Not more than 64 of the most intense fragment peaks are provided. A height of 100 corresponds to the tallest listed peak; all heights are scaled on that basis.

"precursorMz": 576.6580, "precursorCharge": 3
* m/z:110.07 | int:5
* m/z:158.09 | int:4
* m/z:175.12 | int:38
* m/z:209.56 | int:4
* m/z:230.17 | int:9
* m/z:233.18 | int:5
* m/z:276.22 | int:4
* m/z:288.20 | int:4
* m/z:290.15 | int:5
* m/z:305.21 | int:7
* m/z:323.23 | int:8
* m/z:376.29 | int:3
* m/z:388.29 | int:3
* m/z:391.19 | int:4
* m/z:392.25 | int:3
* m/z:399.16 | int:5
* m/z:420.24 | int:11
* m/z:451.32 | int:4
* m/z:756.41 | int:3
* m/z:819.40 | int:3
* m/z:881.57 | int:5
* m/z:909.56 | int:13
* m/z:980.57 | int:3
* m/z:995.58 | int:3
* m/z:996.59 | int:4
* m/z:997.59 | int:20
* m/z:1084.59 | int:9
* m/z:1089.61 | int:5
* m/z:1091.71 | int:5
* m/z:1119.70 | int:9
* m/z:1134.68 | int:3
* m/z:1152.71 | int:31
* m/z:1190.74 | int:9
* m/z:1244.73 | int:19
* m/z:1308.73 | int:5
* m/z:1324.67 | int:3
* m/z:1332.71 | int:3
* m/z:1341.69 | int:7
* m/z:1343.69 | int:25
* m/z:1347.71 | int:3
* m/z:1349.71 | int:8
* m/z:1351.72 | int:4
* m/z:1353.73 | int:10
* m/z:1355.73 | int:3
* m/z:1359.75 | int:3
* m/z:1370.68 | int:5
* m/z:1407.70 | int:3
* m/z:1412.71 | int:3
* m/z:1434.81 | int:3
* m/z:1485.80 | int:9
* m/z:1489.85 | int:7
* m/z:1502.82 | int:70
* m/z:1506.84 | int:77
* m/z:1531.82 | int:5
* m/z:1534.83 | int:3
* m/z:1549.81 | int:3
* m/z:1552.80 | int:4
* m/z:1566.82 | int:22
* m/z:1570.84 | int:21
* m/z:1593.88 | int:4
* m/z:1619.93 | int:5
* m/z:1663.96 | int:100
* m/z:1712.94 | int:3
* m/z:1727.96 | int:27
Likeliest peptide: [+304.2071]-DGK[+304.2071]PLAM[+15.9949]TDR, 99%
Molecular formula: C61[13C]14H128N16[15N]4O23S; Monoisotopic mass: 1726.9533 Da; Precursor error: -0.7 ppm; Share of listed intensity explained: 24%; Protein's organism: Python bivittatus; Order not fixed by the main ion series: G2-K3, P4-L5
Annotation: y1-NH3 at 158.09 | y1 at 175.12 | y2 at 290.15 | cleaved tag at 305.21 | y3 at 391.19 | a1 at 392.25 | b1 at 420.24 | y7 at 819.40 | a3 at 881.57 | b3 at 909.56 | a5 at 1091.71 | b5 at 1119.70 | b6 at 1190.74 | y9-CH4SO at 1244.73 | y9 at 1308.73 | b9-CH4SO at 1489.85 | parent at 1727.96

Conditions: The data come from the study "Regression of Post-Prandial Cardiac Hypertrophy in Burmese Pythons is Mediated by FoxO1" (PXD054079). The biological material was derived from Python bivittatus. Recorded for this sample: material: heart ventricle tissue; mixed: pooled feeding timepoints (TMT multiplex). Cleaved with trypsin. These spectra were measured on Q Exactive HF-X. Charge deconvolution was applied to those fragments whose charge was readable.